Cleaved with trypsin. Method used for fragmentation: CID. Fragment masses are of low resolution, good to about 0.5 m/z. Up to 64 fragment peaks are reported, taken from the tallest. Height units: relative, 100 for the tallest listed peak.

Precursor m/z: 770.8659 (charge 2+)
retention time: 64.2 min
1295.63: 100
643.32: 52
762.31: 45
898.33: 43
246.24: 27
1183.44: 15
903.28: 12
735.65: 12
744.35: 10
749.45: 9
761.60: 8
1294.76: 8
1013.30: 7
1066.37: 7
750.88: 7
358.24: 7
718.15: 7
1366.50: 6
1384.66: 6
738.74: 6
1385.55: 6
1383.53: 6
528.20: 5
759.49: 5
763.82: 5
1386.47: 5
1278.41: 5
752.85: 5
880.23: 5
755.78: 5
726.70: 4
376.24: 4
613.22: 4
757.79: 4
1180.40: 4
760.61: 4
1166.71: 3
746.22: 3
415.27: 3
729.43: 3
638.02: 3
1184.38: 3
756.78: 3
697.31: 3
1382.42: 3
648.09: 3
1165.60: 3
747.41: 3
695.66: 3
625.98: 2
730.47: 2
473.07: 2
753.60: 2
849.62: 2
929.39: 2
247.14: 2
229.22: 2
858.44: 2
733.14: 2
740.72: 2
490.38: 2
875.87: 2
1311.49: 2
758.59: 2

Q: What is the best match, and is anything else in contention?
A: [TMT6plex]-QGLDEMYNDAR (prob. 99%)

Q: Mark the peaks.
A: {"246.24": "y2 +AR", "898.33": "y7", "1013.30": "y8 +D", "1183.44": "y10 +GL", "358.24": "b1 +[TMT6plex]-Q", "415.27": "b2 +G", "528.20": "b3 +L", "643.32": "b4 +D", "903.28": "b6 +EM", "1066.37": "b7 +Y", "1180.40": "b8 +N", "1295.63": "b9 +D", "1366.50": "b10 +A", "880.23": "y7-H2O", "1278.41": "b9-NH3", "744.35": "a5", "761.60": "prec-H2O++", "1184.38": "y10 iso1"}

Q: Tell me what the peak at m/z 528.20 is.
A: The peak at m/z 528.20 comes from b3, that is, the first 3 residues (QGL), charge 1+.